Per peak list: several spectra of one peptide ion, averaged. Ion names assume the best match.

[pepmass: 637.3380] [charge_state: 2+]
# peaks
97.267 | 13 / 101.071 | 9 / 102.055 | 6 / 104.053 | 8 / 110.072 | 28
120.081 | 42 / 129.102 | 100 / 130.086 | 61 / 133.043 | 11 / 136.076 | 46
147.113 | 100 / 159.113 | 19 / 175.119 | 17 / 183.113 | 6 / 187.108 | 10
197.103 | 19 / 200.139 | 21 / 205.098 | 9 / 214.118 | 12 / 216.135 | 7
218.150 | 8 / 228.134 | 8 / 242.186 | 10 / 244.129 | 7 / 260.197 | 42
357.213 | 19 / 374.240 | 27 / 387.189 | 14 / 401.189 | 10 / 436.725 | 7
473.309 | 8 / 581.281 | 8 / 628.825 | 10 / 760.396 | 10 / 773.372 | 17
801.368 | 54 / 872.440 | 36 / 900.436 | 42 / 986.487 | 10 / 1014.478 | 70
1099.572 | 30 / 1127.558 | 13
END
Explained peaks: 120.08 = imm. F; 129.10 = y1-H2O; 130.09 = y1-NH3; 136.08 = imm. Y; 147.11 = y1; 197.10 = b2-NH3; 200.14 = NL-CO internal; 205.10 = FG internal; 214.12 = VN internal; 228.13 = NL internal; 242.19 = y2-H2O; 260.20 = y2; 357.21 = y3-NH3; 374.24 = y3; 401.19 = b7^2+; 473.31 = y4; 581.28 = b5; 628.83 = prec-NH3^2+; 773.37 = a7; 801.37 = b7; 872.44 = a8; 900.44 = b8; 986.49 = a9; 1014.48 = b9; 1099.57 = a10; 1127.56 = b10
Call: GRFGYGYVNLK (firm, 99%)
Formula: C60H88N16O15
Theoretical neutral mass: 1272.6615 Da
Explained intensity: 82%
Backbone bonds with an ion: 5 of 10
From protein: NADH-quinone oxidoreductase subunit G (nuoG, P33602)
Protein positions: 266-276
Residues whose order the peaks leave open: G1-Y5, G6-Y7

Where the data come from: The origin of the sample is Escherichia coli. Fragmentation: HCD.